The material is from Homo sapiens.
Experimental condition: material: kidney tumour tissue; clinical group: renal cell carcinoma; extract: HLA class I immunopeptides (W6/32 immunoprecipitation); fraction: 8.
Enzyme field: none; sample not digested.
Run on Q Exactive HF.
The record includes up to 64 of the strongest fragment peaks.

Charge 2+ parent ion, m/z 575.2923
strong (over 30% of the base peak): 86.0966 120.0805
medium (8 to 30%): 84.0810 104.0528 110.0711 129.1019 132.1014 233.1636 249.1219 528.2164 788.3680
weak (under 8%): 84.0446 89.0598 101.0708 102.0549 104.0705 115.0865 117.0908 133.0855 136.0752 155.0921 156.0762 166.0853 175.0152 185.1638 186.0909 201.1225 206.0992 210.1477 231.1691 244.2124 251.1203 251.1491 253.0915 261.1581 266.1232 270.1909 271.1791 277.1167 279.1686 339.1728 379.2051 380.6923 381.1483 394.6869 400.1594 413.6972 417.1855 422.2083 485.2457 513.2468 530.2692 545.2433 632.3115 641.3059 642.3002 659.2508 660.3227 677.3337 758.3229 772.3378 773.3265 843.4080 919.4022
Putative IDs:
1. FLFDHQMVL (fairly confident, 95%)
PTMs: none
Theoretical neutral mass: 1148.5689 Da
Precursor mass error: +1.0 ppm
Explained intensity: 62%
Source protein: Rho guanine nucleotide exchange factor 9 (ARHGEF9, O43307)
Protein positions: 341-349
Organism: Homo sapiens
Neutral mass: 1148.570 Da
Order taken from the database: F1-L2, F3-Q6
Annotated peaks: Imm-F (120.08) | Imm-L/I (86.10) | a2 (233.16) | Imm-H (110.07) | y1 (132.10) | Imm-M (104.05) | FDHQ internal (528.22) | b6 (788.37) | HQ internal (266.12) | Imm-Q-NH3 (84.04) | b2 (261.16) | b7 (919.40) | y2 (231.17) | Imm-Q (101.07) | b5-H2O (642.30) | FDH internal (400.16) | DHQ internal (381.15) | DH internal (253.09) | b6(2+) (394.69)